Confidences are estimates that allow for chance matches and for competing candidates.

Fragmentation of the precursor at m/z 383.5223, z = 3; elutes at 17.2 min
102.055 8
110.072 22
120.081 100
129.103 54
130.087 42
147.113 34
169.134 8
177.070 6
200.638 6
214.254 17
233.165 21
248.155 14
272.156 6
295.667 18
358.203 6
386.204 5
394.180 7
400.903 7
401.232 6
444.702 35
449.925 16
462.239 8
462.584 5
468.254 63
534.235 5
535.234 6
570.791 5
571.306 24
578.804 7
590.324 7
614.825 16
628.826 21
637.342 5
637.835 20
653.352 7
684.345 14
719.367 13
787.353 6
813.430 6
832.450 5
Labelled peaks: [(147.11, "y1"), (684.35, "y5"), (787.35, "y6"), (394.18, "y6++"), (444.70, "y7++"), (129.10, "y1-H2O"), (130.09, "y1-NH3"), (233.17, "a2"), (102.06, "imm E"), (110.07, "imm H"), (120.08, "imm F")]
Putative peptide: FLTCDEHRK
Confidence: confident, 99%
Chemical formula: C49H77N15O15S
Calculated mass: 1147.5444 Da
Mass error: +0.6 ppm
Bond coverage: 4 of 8
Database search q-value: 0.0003
Protein match: Inositol 1,4,5-trisphosphate-gated calcium channel ITPR1 (Itpr1, P11881)
Protein's organism: Mus musculus
Observed mass: 1147.545 Da

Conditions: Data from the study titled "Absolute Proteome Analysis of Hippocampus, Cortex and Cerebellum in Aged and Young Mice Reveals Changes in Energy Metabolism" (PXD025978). The sample is from Mus musculus. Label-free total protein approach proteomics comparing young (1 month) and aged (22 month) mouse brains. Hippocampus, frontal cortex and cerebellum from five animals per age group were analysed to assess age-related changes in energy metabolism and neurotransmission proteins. The digestion used trypsin. Instrument: Q Exactive HF; fragmentation: HCD.